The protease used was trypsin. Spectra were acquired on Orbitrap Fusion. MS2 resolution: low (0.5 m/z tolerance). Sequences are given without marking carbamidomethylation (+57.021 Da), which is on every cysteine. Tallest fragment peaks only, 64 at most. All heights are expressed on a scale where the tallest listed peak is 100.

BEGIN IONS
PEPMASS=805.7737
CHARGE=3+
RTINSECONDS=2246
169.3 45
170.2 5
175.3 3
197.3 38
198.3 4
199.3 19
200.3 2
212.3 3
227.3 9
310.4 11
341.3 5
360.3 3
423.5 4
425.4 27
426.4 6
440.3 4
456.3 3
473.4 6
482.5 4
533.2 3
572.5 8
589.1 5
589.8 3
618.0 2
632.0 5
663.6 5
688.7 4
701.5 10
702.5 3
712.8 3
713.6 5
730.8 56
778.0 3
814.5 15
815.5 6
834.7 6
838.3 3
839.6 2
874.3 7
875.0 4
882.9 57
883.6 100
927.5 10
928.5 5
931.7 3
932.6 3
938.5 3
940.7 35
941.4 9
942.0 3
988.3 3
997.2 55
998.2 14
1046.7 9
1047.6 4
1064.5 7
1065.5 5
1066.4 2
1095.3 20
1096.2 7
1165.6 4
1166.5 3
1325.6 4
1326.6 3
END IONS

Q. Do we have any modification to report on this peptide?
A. Negative.

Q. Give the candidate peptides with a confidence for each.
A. LLPVLDPNEVCTHLLEVLNAR - very strong

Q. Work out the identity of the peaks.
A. y1+ = 175.3, a2+ = 199.3, b2+ = 227.3, y3+ = 360.3, b4+ = 423.5, y4-NH3+ = 456.3, y4+ = 473.4, y5+ = 572.5, y11++ = 663.6, y6+ = 701.5, y6+ isotope = 702.5, y19+++ = 730.8, y7+ = 814.5, y7+ isotope = 815.5, y15++ = 882.9, y8+ = 927.5, y8+ isotope = 928.5, y16++ = 940.7, y17++ = 997.2, y18++ or y9-H2O+ = 1046.7, y19++ = 1095.3, y11+ = 1325.6, y11+ isotope = 1326.6